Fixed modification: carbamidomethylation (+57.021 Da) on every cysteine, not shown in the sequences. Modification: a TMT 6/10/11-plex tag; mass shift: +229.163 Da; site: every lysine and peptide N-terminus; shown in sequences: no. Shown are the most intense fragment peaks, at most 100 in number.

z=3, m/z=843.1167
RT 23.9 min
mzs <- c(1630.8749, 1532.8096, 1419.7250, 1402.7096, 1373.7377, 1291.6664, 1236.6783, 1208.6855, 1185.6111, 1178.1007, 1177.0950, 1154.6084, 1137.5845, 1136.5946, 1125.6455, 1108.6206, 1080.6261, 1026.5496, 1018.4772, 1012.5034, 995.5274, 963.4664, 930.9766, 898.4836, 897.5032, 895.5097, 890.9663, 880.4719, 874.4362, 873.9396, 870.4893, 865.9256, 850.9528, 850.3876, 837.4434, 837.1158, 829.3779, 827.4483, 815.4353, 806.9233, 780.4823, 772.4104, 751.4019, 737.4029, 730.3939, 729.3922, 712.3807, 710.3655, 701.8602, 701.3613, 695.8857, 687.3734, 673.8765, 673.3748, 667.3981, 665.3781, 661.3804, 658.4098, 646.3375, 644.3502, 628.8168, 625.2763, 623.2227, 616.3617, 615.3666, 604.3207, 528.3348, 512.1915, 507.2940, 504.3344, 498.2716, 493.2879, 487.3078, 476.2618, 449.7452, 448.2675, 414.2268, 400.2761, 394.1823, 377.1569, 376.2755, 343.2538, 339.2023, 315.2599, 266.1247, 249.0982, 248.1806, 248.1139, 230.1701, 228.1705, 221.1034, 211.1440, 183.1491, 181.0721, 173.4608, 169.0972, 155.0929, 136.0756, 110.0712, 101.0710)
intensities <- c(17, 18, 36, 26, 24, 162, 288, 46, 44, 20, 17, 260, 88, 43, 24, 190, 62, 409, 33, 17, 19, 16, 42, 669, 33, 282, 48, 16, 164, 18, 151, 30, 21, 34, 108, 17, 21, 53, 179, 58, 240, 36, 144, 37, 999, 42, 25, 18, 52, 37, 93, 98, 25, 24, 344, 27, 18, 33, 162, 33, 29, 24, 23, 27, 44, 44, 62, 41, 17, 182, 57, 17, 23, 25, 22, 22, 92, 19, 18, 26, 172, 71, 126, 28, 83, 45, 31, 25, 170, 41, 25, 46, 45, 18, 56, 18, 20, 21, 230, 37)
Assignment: LGQSDPAPLQHQMDIYQK - very high
Modifications: only the fixed ones; Molecular formula: C106[13C]8H181N27[15N]2O33S; Explained intensity: 86%; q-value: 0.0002; Taxon: Homo sapiens
Peak labels: [(101.0710, "immonium Q"), (110.0712, "immonium H"), (136.0756, "immonium Y"), (169.0972, "internal PA"), (183.1491, "internal PL-CO"), (211.1440, "internal PL"), (230.1701, "whole tag"), (266.1247, "internal QH"), (315.2599, "a1+"), (339.2023, "internal PLQ"), (343.2538, "b1+"), (376.2755, "y1+"), (394.1823, "internal QHQ"), (400.2761, "b2+"), (476.2618, "internal PLQH"), (487.3078, "y2-NH3+"), (504.3344, "y2+"), (507.2940, "internal PAPLQ"), (512.1915, "internal HQMD"), (528.3348, "b3+"), (604.3207, "internal PLQHQ"), (615.3666, "b4+"), (644.3502, "internal PAPLQH"), (646.3375, "y8++"), (667.3981, "y3+"), (687.3734, "b11++"), (701.3613, "y9-H2O++"), (701.8602, "y9-NH3++"), (710.3655, "y9++"), (712.3807, "b5-H2O+"), (730.3939, "b5+"), (751.4019, "b12++"), (780.4823, "y4+"), (806.9233, "y11-NH3++"), (815.4353, "y11++"), (827.4483, "b6+"), (837.1158, "parent-H2O+++"), (837.4434, "parent-NH3+++"), (850.9528, "y12++"), (865.9256, "b14-NH3++"), (870.4893, "a7+"), (874.4362, "b14++"), (880.4719, "b7-H2O+"), (890.9663, "y13-NH3++"), (895.5097, "y5+"), (898.4836, "b7+"), (930.9766, "b15++"), (995.5274, "b8+"), (1012.5034, "b16++"), (1026.5496, "y6+"), (1080.6261, "a9+"), (1108.6206, "b9+"), (1136.5946, "y7-H2O+"), (1137.5845, "y7-NH3+"), (1154.6084, "y7+"), (1208.6855, "a10+"), (1236.6783, "b10+"), (1291.6664, "y8+"), (1373.7377, "b11+"), (1402.7096, "y9-NH3+"), (1419.7250, "y9+"), (1532.8096, "y10+")]

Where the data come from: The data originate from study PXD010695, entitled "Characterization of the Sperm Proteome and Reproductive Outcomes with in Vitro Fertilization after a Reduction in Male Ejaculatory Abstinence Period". organism=Homo sapiens. Conditions of this sample: material: sperm from semen; clinical group: normal. Digestion was done with trypsin. Instrument: Orbitrap Fusion (fragmentation by HCD).